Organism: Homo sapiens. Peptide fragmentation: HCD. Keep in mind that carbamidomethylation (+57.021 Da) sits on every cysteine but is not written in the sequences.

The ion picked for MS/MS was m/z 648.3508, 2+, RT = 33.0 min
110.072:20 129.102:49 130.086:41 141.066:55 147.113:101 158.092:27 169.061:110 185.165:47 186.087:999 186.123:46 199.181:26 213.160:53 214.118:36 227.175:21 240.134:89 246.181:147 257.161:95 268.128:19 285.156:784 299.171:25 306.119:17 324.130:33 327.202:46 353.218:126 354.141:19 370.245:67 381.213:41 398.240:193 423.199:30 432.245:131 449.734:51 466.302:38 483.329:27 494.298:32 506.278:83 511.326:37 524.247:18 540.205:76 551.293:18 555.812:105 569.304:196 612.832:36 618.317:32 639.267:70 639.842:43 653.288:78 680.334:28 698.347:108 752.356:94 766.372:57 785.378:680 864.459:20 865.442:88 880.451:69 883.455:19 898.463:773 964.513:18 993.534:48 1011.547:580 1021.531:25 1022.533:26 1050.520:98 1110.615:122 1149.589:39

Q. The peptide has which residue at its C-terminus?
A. Lysine, written K.

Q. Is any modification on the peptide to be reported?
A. The answer is no.

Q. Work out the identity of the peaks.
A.
ion	m/z
b2	186.087
b3	285.156
y8	898.463
y7	785.378
y9	1011.547
y5	569.304
b4	398.240
y2	246.181
y4	432.245
y10	1110.615
b2-NH3	169.061
y6	698.347
y10(2+)	555.812
y1	147.113
b10	1050.520
a3	257.161
y9(2+)	506.278
y8-H2O	880.451
a4	370.245
internal-VL	213.160
y8(2+)	449.734
y1-H2O	129.102
y9-H2O	993.534
internal-VL-CO	185.165
internal-NV-CO	186.123
internal-NVL	327.202
prec-NH3(2+)	639.842
y1-NH3	130.086
b4-NH3	381.213
b11	1149.589
b5	511.326
internal-NV	214.118
y11(2+)	612.832
internal-EHG	324.130
b5-NH3	494.298
internal-HGEV	423.199
y6-H2O	680.334
a5	483.329
a2	158.092
a10	1022.533
internal-LL-CO	199.181
internal-LL	227.175
b8	864.459
imm H	110.072
b3-NH3	268.128
internal-SEH	354.141
y5-H2O	551.293
internal-EHG-H2O	306.119

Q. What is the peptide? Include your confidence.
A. ANVLLSEHGEVK (0.99)

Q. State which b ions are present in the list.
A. b2, b3, b4, b5, b8, b10 and b11.